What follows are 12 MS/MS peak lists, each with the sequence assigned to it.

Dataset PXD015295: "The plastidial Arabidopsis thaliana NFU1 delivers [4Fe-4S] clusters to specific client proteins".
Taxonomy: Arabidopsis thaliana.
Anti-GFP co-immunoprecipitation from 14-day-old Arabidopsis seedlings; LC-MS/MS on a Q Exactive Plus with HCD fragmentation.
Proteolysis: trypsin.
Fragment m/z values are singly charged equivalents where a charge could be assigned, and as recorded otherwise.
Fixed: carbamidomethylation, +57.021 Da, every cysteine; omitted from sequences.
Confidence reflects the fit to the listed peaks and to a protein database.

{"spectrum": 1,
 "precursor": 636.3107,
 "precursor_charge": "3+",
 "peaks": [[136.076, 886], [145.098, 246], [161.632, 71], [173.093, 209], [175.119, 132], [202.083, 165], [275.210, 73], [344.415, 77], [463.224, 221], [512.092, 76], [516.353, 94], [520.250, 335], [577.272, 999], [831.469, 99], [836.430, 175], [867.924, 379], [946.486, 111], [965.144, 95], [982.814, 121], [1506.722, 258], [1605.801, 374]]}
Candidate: ATEVM(+15.99)RQEDAEDLQKK (fairly high, 90%)
Observed mass: 1905.910 Da
Peak annotations: 145.098 -> a2 | 173.093 -> b2 | 275.210 -> y2 | 516.353 -> y4 | 831.469 -> y7 | 867.924 -> y14(2+) | 946.486 -> y8 | 1506.722 -> y12 | 1605.801 -> y13

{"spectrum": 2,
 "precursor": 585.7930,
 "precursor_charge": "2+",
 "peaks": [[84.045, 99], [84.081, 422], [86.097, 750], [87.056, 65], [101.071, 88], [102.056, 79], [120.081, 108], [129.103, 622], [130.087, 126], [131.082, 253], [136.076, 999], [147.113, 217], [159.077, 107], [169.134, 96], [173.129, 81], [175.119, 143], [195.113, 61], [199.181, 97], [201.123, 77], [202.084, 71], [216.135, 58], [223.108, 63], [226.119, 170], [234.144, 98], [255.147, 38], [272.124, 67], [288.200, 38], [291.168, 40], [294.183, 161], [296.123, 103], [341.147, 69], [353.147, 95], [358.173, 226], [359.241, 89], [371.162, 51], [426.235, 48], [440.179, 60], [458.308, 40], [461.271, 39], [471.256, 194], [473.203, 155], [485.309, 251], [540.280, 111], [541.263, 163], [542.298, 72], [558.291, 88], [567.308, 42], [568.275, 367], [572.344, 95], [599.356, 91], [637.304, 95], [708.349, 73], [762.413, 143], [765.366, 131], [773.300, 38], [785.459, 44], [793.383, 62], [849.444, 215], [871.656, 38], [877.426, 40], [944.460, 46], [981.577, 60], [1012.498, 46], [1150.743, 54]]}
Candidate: SAYSYNPQIK (high, 99%)
Protein: Pentatricopeptide repeat-containing protein At5g46580, chloroplastic (At5g46580, Q9LS25)
Observed mass: 1169.571 Da
Peak annotations: 84.045 -> imm(Q-NH3) | 84.081 -> imm(K-NH3) | 86.097 -> imm(L/I) | 87.056 -> imm(N) | 101.071 -> imm(Q) | 129.103 -> y1-H2O | 130.087 -> y1-NH3 | 131.082 -> a2 | 136.076 -> imm(Y) | 147.113 -> y1 | 159.077 -> b2 | 485.309 -> y4 | 599.356 -> y5 | 762.413 -> y6 | 849.444 -> y7 | 1012.498 -> y8

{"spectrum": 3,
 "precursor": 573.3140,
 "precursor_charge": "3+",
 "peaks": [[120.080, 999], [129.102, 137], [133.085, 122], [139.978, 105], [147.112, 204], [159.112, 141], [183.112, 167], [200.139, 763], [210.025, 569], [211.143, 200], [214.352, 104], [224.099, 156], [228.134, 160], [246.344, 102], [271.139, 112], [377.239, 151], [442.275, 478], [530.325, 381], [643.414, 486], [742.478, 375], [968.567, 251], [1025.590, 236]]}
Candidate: NIFNGFGPEVIAQALK (fairly high, 90%)
Observed mass: 1716.920 Da
Peak annotations: 120.080 -> imm(F) | 129.102 -> y1-H2O | 147.112 -> y1 | 200.139 -> a2 | 228.134 -> b2 | 271.139 -> internal-AQA | 530.325 -> y5 | 643.414 -> y6 | 742.478 -> y7 | 968.567 -> y9 | 1025.590 -> y10

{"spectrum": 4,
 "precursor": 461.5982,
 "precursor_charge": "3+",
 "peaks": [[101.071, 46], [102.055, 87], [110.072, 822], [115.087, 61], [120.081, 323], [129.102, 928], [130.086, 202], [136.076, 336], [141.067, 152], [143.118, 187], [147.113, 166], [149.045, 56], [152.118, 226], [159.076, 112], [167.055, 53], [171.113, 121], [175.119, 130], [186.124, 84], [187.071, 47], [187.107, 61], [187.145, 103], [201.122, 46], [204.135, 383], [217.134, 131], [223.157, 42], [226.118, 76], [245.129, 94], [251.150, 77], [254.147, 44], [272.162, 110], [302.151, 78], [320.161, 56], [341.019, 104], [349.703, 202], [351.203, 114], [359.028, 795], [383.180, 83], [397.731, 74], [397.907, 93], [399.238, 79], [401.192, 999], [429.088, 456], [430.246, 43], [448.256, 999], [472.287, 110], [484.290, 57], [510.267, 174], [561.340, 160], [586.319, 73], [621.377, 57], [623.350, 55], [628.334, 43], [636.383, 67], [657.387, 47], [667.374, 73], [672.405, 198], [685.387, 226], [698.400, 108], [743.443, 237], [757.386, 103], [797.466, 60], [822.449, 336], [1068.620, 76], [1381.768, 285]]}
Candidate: ADKTGIVHIPFGK (high, 99%)
Observed mass: 1381.773 Da
Peak annotations: 110.072 -> imm(H) | 120.081 -> imm(F) | 129.102 -> y1-H2O | 130.086 -> y1-NH3 | 147.113 -> y1 | 159.076 -> a2 | 186.124 -> y2-H2O | 187.071 -> b2 | 187.107 -> y2-NH3 | 204.135 -> y2 | 272.162 -> internal-TGI | 302.151 -> internal-PFG | 349.703 -> y6(2+) | 351.203 -> y3 | 399.238 -> y7(2+) | 430.246 -> y4-H2O | 448.256 -> y4 | 484.290 -> y9(2+) | 561.340 -> y5 | 586.319 -> b6 | 667.374 -> b7-H2O | 685.387 -> b7 | 698.400 -> y6 | 797.466 -> y7 | 822.449 -> b8 | 1068.620 -> y10

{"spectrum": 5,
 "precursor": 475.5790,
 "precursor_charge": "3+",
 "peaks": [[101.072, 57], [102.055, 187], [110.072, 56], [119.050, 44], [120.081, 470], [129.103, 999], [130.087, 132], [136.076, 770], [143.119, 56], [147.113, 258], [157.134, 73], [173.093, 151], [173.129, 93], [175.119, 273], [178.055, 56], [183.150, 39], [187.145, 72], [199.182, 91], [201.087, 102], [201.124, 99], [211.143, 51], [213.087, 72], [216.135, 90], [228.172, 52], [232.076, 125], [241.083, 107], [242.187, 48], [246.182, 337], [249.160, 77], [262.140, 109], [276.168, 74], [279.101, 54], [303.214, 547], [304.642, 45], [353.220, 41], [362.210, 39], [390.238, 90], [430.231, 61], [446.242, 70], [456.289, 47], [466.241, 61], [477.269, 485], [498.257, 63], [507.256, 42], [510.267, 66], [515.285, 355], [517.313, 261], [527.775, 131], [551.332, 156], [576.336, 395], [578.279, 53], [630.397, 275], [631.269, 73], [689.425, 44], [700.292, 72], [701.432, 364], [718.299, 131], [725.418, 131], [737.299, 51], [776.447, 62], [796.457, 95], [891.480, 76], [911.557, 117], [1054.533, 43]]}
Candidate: QELYDSLVSKDK (high, 99%)
Observed mass: 1423.715 Da
Peak annotations: 101.072 -> a1 | 102.055 -> imm(E) | 129.103 -> y1-H2O | 130.087 -> y1-NH3 | 136.076 -> imm(Y) | 147.113 -> y1 | 241.083 -> b2-NH3 | 262.140 -> y2 | 390.238 -> y3 | 430.231 -> internal-VSKD | 446.242 -> y8(2+) | 477.269 -> y4 | 527.775 -> y9(2+) | 576.336 -> y5 | 631.269 -> b5-H2O | 689.425 -> y6 | 718.299 -> b6-H2O | 776.447 -> y7 | 891.480 -> y8 | 1054.533 -> y9

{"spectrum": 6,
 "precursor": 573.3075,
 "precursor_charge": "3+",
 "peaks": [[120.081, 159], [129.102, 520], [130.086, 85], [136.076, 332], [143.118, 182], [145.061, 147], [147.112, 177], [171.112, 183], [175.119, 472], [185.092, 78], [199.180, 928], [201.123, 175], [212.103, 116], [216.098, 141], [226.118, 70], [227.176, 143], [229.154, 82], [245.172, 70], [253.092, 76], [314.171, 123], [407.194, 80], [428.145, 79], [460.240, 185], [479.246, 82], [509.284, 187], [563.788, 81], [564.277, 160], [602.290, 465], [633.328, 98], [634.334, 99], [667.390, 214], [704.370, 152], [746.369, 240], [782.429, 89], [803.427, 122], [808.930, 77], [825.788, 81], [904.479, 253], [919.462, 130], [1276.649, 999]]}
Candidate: LISGAPSSTSIATNKDR (fairly high, 90%)
Observed mass: 1716.901 Da
Peak annotations: 145.061 -> internal-SG | 175.119 -> y1 | 185.092 -> internal-PS | 199.180 -> a2 | 201.123 -> internal-IS | 216.098 -> internal-TN | 226.118 -> internal-GAP | 227.176 -> b2 | 633.328 -> y5 | 704.370 -> y6 | 746.369 -> y15(2+) | 904.479 -> y8 | 1276.649 -> y12

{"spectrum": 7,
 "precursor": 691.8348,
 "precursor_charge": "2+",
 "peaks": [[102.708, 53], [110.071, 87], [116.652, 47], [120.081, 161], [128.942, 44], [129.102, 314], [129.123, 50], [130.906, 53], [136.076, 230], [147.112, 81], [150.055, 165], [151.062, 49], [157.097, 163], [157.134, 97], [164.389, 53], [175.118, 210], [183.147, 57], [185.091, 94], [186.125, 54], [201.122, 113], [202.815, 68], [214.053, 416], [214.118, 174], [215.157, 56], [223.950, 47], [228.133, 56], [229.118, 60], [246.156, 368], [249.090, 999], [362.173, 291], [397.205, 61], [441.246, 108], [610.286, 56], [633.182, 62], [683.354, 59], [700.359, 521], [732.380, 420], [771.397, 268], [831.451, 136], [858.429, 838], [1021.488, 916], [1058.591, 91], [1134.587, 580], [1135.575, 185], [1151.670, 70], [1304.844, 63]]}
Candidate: TM(+15.99)IYSAPLEDAR (high, 99%)
Observed mass: 1381.655 Da
Peak annotations: 136.076 -> imm(Y) | 175.118 -> y1 | 185.091 -> b2-CH4SO | 246.156 -> y2 | 249.090 -> b2 | 362.173 -> b3 | 700.359 -> y6 | 771.397 -> y7 | 858.429 -> y8 | 1021.488 -> y9

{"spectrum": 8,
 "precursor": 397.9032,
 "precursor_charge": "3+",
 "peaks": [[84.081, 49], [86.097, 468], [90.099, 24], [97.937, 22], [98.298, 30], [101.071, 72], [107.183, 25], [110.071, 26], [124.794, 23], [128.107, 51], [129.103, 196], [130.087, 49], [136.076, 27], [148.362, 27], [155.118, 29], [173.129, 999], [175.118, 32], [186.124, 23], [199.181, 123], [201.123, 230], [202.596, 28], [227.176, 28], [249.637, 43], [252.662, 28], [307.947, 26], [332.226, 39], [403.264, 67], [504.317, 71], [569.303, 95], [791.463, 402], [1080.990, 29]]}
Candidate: TVTVSSLTAGKK (fairly high, 90%)
Protein: Peroxiredoxin-2E, chloroplastic (PRXIIE, Q949U7)
Observed mass: 1190.688 Da
Peak annotations: 84.081 -> imm(K-NH3) | 86.097 -> imm(L/I) | 129.103 -> y1-H2O | 130.087 -> y1-NH3 | 173.129 -> a2 | 186.124 -> internal-GK | 201.123 -> b2 | 252.662 -> y5(2+) | 332.226 -> y3 | 403.264 -> y4 | 504.317 -> y5 | 791.463 -> y8

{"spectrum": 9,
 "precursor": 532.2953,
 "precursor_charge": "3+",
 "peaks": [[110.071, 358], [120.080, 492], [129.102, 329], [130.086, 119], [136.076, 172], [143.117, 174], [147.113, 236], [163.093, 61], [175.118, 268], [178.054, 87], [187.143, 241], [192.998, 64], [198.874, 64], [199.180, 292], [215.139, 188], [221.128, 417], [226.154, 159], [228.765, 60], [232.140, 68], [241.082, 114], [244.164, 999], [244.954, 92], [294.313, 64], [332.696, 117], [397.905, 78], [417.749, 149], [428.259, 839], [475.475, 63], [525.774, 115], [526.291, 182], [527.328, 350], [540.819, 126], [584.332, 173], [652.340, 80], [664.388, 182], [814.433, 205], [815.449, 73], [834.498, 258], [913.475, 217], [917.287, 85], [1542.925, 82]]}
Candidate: QEGLSFVGLHVPVGR (high, 99%)
Observed mass: 1593.864 Da
Peak annotations: 110.071 -> imm(H) | 120.080 -> imm(F) | 175.118 -> y1 | 232.140 -> y2 | 241.082 -> b2-NH3 | 332.696 -> y6(2+) | 417.749 -> y8(2+) | 428.259 -> y4 | 525.774 -> b10-H2O(2+) | 526.291 -> p-H2O(3+) | 527.328 -> y5 | 540.819 -> y10(2+) | 584.332 -> y11(2+) | 664.388 -> y6 | 834.498 -> y8 | 913.475 -> b9-H2O

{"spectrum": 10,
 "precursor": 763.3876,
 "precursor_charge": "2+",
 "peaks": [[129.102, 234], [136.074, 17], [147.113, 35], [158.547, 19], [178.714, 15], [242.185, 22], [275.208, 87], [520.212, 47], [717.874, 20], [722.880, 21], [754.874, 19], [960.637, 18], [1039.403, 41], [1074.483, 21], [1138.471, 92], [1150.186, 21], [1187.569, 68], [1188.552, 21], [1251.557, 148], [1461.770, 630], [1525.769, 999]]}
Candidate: SM(+15.99)REEGGFEVIKK (fairly high, 90%)
Observed mass: 1524.761 Da
Peak annotations: 129.102 -> y1-H2O | 147.113 -> y1 | 275.208 -> y2 | 520.212 -> b4 | 754.874 -> p-NH3(2+) | 1039.403 -> b9 | 1138.471 -> b10 | 1251.557 -> b11

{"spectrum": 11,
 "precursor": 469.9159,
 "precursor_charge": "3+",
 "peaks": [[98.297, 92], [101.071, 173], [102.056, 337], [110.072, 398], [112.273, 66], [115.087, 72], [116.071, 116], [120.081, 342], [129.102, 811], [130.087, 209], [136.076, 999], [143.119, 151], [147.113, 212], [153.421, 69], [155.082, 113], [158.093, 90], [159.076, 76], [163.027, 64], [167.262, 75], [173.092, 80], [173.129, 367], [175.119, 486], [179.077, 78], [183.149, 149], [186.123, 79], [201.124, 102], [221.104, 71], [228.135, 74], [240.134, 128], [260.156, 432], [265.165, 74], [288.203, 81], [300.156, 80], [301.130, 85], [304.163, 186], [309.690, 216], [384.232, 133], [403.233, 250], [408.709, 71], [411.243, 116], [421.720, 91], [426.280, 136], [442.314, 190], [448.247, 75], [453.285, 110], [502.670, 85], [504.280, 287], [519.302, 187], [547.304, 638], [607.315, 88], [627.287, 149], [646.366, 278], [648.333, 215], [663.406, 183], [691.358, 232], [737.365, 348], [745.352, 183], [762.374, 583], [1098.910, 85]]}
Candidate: IRNYVNGSTVER (high, 99%)
Observed mass: 1406.726 Da
Peak annotations: 102.056 -> imm(E) | 136.076 -> imm(Y) | 158.093 -> y1-NH3 | 175.119 -> y1 | 304.163 -> y2 | 384.232 -> b3 | 403.233 -> y3 | 504.280 -> y4 | 519.302 -> a4 | 547.304 -> b4 | 646.366 -> b5 | 648.333 -> y6 | 745.352 -> y7-NH3 | 762.374 -> y7

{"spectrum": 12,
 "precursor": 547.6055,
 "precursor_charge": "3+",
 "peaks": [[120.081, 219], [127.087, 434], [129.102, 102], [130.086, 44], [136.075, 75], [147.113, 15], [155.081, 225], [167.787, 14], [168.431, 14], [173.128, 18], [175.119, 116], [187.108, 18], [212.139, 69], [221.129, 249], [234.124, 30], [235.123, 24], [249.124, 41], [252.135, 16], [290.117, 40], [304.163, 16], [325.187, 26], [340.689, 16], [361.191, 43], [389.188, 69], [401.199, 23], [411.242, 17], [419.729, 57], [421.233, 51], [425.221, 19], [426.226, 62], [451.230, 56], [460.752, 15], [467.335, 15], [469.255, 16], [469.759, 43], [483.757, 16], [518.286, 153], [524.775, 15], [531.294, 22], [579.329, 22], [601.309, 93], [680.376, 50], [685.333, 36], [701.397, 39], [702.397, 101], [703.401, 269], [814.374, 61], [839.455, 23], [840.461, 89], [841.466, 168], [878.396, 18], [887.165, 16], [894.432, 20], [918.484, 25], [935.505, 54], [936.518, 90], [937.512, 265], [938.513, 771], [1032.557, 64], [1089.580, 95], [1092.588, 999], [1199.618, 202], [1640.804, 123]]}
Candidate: NREEVGEFTKFER (fairly high, 90%)
Observed mass: 1639.795 Da
Peak annotations: 120.081 -> imm(F) | 175.119 -> y1 | 304.163 -> y2 | 340.689 -> y5(2+) | 451.230 -> y3 | 579.329 -> y4 | 680.376 -> y5 | 685.333 -> b6 | 814.374 -> b7 | 1640.804 -> p